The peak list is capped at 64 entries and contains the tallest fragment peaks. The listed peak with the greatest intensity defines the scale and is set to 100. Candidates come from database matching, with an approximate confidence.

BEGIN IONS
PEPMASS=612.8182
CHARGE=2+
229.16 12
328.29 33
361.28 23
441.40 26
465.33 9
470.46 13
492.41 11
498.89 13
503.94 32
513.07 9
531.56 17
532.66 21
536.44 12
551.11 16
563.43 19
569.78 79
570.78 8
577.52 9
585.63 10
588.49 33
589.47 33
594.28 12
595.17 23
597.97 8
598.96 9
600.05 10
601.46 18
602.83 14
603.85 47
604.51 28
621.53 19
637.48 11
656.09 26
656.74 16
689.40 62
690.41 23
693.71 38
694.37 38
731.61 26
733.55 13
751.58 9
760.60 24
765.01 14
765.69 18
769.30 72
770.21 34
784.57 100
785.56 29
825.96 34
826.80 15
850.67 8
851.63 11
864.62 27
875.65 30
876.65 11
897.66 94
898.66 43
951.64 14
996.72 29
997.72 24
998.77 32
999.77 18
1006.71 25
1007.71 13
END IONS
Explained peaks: b2 229.16, b3 328.29, y3 361.28, b4 441.40, y4 492.41, y8 2+ 498.89, p-H2O 2+ 603.85, y5 621.53, b6 733.55, y6 784.57, y6 isotope 785.56, b7 864.62, y7 897.66, y7 isotope 898.66, b8 951.64, y8 996.72
Likeliest peptide: DLVIYEMSVR
How sure: almost certain, 99%
PTMs: none
Theoretical neutral mass: 1223.6220 Da
Cleavages seen: 7 of 9
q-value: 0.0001
Neutral mass: 1223.622 Da

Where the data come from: Organism(s): Selaginella moellendorffii. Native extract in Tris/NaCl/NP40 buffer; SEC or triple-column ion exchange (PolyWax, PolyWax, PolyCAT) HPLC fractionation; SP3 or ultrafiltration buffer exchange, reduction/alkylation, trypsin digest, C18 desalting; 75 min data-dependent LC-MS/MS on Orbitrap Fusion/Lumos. Recorded for this sample: run type: fraction series; material: green tissue; extract: native protein extract, size exclusion chromatography; fraction: SEC fraction 26. Enzymatic digestion was performed using trypsin. Mass spectrometer: Orbitrap Fusion Lumos. The fragment scans are low resolution (about ±0.5 m/z).